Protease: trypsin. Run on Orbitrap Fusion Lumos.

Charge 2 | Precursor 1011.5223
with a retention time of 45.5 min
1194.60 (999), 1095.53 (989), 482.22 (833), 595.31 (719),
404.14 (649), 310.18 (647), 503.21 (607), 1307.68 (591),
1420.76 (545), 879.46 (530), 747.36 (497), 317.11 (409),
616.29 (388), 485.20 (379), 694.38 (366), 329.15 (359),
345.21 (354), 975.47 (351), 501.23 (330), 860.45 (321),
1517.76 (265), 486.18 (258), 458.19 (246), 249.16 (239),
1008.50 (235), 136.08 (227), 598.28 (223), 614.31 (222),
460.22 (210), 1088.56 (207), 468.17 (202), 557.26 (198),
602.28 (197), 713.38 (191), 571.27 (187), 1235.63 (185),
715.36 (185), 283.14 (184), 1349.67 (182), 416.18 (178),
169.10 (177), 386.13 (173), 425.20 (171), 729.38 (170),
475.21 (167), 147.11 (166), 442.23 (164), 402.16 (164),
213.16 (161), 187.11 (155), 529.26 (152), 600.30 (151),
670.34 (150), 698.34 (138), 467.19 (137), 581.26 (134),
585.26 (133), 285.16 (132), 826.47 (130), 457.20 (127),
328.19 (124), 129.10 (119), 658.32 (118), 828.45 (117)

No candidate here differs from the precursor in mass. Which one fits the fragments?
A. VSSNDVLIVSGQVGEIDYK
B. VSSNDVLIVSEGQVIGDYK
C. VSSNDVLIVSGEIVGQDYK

It's B: VSSNDVLIVSEGQVIGDYK.

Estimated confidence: very strong, 99%
Matched peaks:
* 1194.60 = y11
* 1095.53 = y10
* 482.22 = y4
* 595.31 = y5
* 404.14 = int SSND
* 310.18 = y2
* 503.21 = b5
* 1307.68 = y12
* 1420.76 = y13
* 879.46 = y8
* 317.11 = int SND
* 485.20 = b5-H2O
* 694.38 = y6
* 329.15 = int NDV
* 486.18 = b5-NH3
* 1008.50 = y9
* 136.08 = Y immonium
* 602.28 = b6
* 715.36 = b7
* 416.18 = int SNDV
* 169.10 = b2-H2O
* 425.20 = y3
* 475.21 = a5
* 147.11 = y1
* 442.23 = int NDVL
* 402.16 = int SEGQ
* 213.16 = int VL
* 187.11 = b2
* 698.34 = b7-NH3
* 585.26 = b6-NH3
* 285.16 = int GQV
* 328.19 = int DVL
* 129.10 = y1-H2O
* 828.45 = b8
Apparently also in the isolation window: LYGGNPANFLDIGGSSNPTK, 2+, precursor 1011.50. Ions: y3 345.21, y8 747.36, y9 860.45, y10 975.47, y11 1088.56, y12 1235.63, y13 1349.67, y15 1517.76